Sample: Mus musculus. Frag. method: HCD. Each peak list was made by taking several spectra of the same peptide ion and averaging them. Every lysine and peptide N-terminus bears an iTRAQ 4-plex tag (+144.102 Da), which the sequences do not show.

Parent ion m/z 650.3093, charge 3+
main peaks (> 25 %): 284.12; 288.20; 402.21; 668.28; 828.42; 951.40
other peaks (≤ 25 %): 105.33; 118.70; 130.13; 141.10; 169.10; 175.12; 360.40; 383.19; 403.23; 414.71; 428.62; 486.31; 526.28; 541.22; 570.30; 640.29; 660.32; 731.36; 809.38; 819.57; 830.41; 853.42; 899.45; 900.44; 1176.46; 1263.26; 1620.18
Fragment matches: 175.12 [y1 +R], 288.20 [y2 +L], 403.23 [y3 +D], 660.32 [y5 +QE], 731.36 [y6 +A], 828.42 [y7 +P], 414.71 [y7 2+], 899.45 [y8 +A], 668.28 [b5], 951.40 [b8 +PAD], 402.21 [b3-H3PO4], 570.30 [b5-H3PO4], 853.42 [b8-H3PO4], 640.29 [a5], 141.10 [int(PA-CO)], 169.10 [int(PA)], 284.12 [int(PAD)], 383.19 [int(PADV)], 541.22 [int(PAQED)], 900.44 [y8 isotope]
Candidate: STS[Phospho]PAPADVAPAQEDLR (80%) or ST[Phospho]SPAPADVAPAQEDLR (10%) or S[Phospho]TSPAPADVAPAQEDLR (5%)
Protein match: Ras GTPase-activating protein-binding protein 1 (G3bp1, P97855)
Residues: 229-245
Organism: Mus musculus